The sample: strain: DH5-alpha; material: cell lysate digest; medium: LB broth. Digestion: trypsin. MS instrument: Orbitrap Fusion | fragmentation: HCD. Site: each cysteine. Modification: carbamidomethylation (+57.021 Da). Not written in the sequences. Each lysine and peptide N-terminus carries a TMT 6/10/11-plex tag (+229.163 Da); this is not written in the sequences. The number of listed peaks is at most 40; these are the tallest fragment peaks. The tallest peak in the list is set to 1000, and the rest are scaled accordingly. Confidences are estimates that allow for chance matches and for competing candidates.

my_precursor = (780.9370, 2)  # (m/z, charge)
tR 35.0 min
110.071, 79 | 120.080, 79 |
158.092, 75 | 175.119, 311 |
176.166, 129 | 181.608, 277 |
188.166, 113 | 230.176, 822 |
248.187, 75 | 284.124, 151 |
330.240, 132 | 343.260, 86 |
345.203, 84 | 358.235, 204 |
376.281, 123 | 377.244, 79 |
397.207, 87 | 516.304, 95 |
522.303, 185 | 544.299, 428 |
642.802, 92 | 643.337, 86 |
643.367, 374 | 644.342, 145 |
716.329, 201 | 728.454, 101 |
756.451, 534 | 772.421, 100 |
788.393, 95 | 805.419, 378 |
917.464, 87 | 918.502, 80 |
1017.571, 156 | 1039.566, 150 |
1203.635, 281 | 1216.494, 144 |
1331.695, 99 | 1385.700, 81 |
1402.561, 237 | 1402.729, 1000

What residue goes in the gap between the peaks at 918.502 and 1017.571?
That is a gap of 99.069, so it matches valine (V) (residue mass 99.068).

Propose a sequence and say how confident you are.
1) QGEVIPGEISFR	almost certain

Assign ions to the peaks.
[(756.451, "b5"), (805.419, "y7"), (175.119, "y1"), (1203.635, "y11"), (522.303, "y4"), (1017.571, "y9"), (284.124, "internal PGE"), (1039.566, "b8"), (728.454, "a5"), (772.421, "p-NH3++"), (788.393, "y7-NH3"), (397.207, "internal IPGE"), (918.502, "y8"), (120.080, "imm F"), (158.092, "y1-NH3")]

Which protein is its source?
Iron-sulfur cluster carrier protein (mrp, P0AF08), residues 356 to 367.

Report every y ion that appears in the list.
y1, y4, y7, y8, y9 and y11.

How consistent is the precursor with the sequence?
m/z (calc) = 780.9328; error = +5.4 ppm.